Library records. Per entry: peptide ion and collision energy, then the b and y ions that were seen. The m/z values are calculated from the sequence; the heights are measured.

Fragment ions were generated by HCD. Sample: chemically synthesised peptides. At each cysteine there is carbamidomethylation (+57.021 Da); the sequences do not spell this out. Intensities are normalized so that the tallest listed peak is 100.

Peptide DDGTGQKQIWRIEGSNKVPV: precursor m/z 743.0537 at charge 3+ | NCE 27
215.139 100 y2
231.061 1 b2
288.083 1 b3
314.207 4 y3
389.130 1 b4
442.302 1 y4
574.210 1 b6
642.857 1 y11++
643.318 1 b11++
699.860 1 b12++
702.305 1 b7
763.428 1 y13++
764.381 2 b13++
792.892 1 b14++
830.364 1 b8
836.408 1 b15++
893.429 4 b16++
920.015 1 y16++
943.448 1 b9
957.477 20 b17++
1007.011 49 b18++

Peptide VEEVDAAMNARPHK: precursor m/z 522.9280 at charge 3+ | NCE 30
147.113 22 y1
229.118 55 b2
358.161 19 b3
381.224 9 y3
427.227 7 y7++
462.745 7 y8++
498.264 26 y9++
555.777 45 y10++
605.311 53 y11++
608.363 6 y5
669.833 100 y12++
714.330 6 b7
722.406 16 y6
734.354 48 y13++
853.446 14 y7
924.483 12 y8
995.520 5 y9
1110.547 8 y10

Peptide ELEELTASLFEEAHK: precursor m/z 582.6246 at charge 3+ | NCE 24
147.113 12 y1
243.134 26 b2
372.177 6 b3
480.743 12 y8++
484.251 8 y4
516.261 25 y9++
566.785 100 y10++
613.294 13 y5
614.303 9 b5
623.327 69 y11++
687.849 56 y12++
752.370 61 y13++
760.362 25 y6
960.479 11 y8
1031.516 10 y9
1133.573 6 b10

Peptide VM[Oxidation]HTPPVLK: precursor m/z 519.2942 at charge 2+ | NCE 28
147.113 40 y1
247.111 24 b2
260.197 25 y2
340.165 4 b6++
384.170 15 b3
389.699 4 b7++
396.242 92 y7++
456.318 6 y4
469.760 43 y8++
485.218 36 b4
553.371 100 y5
654.419 52 y6
679.323 3 b6
778.392 18 b7
791.477 91 y7
891.476 12 b8

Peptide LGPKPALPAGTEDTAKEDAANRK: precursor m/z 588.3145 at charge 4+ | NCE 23
171.113 1 b2
268.166 1 b3
280.169 1 y5++
282.679 1 b6++
337.683 1 y6++
339.221 5 b7++
387.747 9 b8++
396.261 1 b4
402.204 1 y7++
417.257 1 y3
423.266 5 b9++
449.888 1 y12+++
451.777 2 b10++
466.251 1 y8++
483.571 2 y13+++
488.294 1 y4
501.770 1 y9++
502.300 1 b11++
502.578 4 y14+++
552.294 2 y10++
558.608 100 y16+++
564.350 14 b6
566.822 1 b12++
596.302 1 y17+++
609.807 5 y11++
652.332 1 y19+++
674.329 7 y12++
677.434 47 b7
724.852 5 y13++
727.382 1 y21+++
746.389 1 y22+++
753.363 21 y14++
788.882 13 y15++
803.401 1 y7
837.408 17 y16++
845.524 1 b9
896.460 1 b18++
902.546 1 b10
977.995 1 y19++

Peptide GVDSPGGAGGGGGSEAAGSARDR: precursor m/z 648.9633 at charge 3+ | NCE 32
157.097 13 b2
175.119 7 y1
272.124 12 b3
595.779 5 y13++
624.290 10 y14++
652.801 42 y15++
688.319 20 y16++
716.830 22 y17++
745.341 62 y18++
793.867 100 y19++
837.383 22 y20++
894.896 25 y21++